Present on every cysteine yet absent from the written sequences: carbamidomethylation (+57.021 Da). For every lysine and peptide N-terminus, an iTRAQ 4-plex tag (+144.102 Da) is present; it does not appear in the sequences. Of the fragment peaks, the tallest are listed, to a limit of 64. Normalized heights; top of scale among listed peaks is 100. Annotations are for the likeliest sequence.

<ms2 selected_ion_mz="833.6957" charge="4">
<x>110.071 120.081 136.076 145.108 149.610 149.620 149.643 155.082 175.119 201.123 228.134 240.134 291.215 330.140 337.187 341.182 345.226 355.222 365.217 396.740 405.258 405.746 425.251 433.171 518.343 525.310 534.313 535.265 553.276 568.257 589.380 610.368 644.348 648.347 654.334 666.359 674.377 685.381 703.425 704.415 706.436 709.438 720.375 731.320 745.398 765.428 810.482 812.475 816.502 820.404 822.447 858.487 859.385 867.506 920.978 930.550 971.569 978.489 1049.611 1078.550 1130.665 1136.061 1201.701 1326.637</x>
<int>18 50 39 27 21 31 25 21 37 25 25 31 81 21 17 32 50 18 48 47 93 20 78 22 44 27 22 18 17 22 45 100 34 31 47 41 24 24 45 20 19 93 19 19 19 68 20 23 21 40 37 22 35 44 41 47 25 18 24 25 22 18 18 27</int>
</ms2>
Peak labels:
291.22 → y1 +K
405.26 → y2 +N
518.34 → y3 +I
589.38 → y4 +A
703.43 → y5 +N
816.50 → y6 +L
930.55 → y7 +N
1130.67 → y9 +SI
1201.70 → y10 +A
345.23 → b2 +TV
610.37 → b5 +PPA
709.44 → b6 +V
810.48 → b7 +T
867.51 → b8 +G
1049.61 → b10-H2O
330.14 → internal SGGQ
365.22 → internal VPPA
120.08 → immonium F
145.11 → whole tag
Ranking:
#1 TVPPAVTGVTFLSGGQSEEEASINLNAINK 90%
Molecular formula: C140[13C]6H239N37[15N]2O49; Calculated mass: 3330.7551 Da; Explained intensity: 41%; From protein: Fructose-bisphosphate aldolase A (Aldoa, P05064); Organism: Mus musculus; Observed mass: 3330.754 Da

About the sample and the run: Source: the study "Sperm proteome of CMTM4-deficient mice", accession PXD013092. The sample was taken from Mus musculus. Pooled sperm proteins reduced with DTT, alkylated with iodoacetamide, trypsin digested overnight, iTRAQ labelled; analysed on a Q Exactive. Sample conditions: material: sperm; itraq mix: Cmtm4 knockout and wild type. Peptides were generated by digestion with trypsin. The data come from Q Exactive.